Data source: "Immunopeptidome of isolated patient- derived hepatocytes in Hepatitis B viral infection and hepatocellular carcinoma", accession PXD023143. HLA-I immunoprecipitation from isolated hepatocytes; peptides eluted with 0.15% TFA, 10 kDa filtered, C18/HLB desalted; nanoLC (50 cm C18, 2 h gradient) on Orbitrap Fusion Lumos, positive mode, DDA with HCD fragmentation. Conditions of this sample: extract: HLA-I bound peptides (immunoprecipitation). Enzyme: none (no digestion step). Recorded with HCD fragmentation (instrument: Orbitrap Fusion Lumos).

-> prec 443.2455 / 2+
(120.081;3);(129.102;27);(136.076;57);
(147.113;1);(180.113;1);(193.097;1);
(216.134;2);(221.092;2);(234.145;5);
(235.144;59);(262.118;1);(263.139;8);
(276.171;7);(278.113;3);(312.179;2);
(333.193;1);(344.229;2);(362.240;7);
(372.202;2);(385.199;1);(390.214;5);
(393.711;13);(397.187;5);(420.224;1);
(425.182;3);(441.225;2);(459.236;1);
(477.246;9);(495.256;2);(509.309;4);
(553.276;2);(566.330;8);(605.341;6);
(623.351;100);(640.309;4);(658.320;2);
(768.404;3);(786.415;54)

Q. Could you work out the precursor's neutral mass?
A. A neutral mass of 884.476 Da follows from (m/z − 1.00728) × 2.

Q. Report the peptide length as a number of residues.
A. Number of residues: 8.

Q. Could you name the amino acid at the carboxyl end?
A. The residue is lysine (K).

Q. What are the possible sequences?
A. VYGGFKSK
Chance of being right: 99%

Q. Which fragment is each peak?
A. 120.081 F immonium, 129.102 y1-H2O+, 136.076 Y immonium, 147.113 y1+, 193.097 int(YG-CO), 216.134 y2-H2O+, 221.092 int(YG), 234.145 y2+, 235.144 a2+, 262.118 int(GGF), 263.139 b2+, 276.171 int(FK), 278.113 int(YGG), 312.179 y6++, 333.193 int(GFK), 344.229 y3-H2O+, 362.240 y3+, 385.199 y7-NH3++, 390.214 int(GGFK), 393.711 y7++, 420.224 int(GFKS), 425.182 int(YGGF), 509.309 y4+, 566.330 y5+, 605.341 y6-H2O+, 623.351 y6+, 768.404 y7-H2O+, 786.415 y7+

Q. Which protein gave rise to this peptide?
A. All-trans-retinol dehydrogenase [NAD(+)] ADH1B (ADH1B, P00325), residues 319 to 326.